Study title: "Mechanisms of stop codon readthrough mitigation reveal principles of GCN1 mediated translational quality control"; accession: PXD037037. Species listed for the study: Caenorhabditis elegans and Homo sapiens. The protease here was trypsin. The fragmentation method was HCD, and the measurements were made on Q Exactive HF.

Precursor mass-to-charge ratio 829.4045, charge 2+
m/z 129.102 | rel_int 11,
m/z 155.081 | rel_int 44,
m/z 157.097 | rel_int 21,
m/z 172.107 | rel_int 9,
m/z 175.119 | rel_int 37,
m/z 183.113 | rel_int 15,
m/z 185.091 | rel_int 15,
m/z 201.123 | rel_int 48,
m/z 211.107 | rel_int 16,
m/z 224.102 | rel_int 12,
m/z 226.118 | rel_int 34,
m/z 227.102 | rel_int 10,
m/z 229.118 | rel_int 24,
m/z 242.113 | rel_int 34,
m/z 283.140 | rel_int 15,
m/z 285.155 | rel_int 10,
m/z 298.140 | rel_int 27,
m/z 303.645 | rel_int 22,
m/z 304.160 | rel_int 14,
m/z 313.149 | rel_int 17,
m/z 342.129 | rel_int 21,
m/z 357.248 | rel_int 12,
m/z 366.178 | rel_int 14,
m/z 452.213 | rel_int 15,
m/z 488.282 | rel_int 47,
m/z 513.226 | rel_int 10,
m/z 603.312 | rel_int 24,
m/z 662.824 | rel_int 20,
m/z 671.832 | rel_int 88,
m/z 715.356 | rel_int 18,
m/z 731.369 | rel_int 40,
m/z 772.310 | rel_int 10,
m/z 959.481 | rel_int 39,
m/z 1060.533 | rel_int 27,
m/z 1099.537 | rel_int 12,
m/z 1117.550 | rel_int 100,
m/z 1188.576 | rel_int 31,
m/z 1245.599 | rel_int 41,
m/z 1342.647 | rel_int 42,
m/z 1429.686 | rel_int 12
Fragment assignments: 175.119 [y1], 304.160 [y2], 488.282 [y4], 603.312 [y5], 731.369 [y6], 959.481 [y8], 1060.533 [y9], 1117.550 [y10], 1188.576 [y11], 1245.599 [y12], 1342.647 [y13], 671.832 [y13++], 1429.686 [y14], 715.356 [y14++], 229.118 [b2], 1099.537 [y10-H2O], 662.824 [y13-H2O++], 211.107 [b2-H2O], 298.140 [b3-H2O], 452.213 [b5-H2O], 201.123 [a2], 155.081 [int(PG)], 157.097 [int(SP-CO)], 185.091 [int(SP)], 224.102 [int(SPG-H2O)], 226.118 [int(PGA)], 242.113 [int(SPG)], 283.140 [int(PGAG)], 313.149 [int(SPGA)], 513.226 [int(PGAGTE)]
Call: EVSPGAGTEVQDALER
Confidence: 0.99
Modifications: none | Elemental formula: C68H112N20O28 | Precursor mass error: -0.6 ppm | Bond coverage: 12 of 15 | Species: Homo sapiens | Neutral mass: 1656.794 Da | Order taken from the database: E1-V2, E9-V10, A13-L14